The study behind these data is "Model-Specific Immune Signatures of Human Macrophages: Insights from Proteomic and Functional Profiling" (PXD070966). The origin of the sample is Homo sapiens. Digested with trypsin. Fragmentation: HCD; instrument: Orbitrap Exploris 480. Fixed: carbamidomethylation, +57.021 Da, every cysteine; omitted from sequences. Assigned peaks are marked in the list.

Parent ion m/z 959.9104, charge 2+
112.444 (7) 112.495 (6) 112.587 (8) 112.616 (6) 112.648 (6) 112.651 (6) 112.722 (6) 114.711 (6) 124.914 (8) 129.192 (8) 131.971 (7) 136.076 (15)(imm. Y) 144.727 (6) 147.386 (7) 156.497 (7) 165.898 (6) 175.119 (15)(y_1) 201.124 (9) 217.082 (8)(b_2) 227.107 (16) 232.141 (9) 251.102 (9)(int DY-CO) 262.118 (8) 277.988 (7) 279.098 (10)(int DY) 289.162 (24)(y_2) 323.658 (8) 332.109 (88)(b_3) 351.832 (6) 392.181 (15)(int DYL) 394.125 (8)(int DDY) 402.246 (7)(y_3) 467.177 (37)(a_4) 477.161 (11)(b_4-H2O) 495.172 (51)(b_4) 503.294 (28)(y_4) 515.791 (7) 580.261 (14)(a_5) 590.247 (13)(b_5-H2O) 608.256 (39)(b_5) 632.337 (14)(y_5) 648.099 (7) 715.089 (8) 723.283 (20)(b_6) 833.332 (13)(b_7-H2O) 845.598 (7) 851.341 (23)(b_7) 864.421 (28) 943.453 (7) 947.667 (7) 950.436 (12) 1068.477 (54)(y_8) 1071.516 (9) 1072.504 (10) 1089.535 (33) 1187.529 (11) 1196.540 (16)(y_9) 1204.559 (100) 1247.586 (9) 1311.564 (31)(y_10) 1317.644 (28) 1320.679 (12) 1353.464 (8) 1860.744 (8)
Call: TDDYLDQP[Oxidation]CYETINR (confidence 0.75); or something else (confidence 0.25)
Precursor neutral mass: 1917.806 Da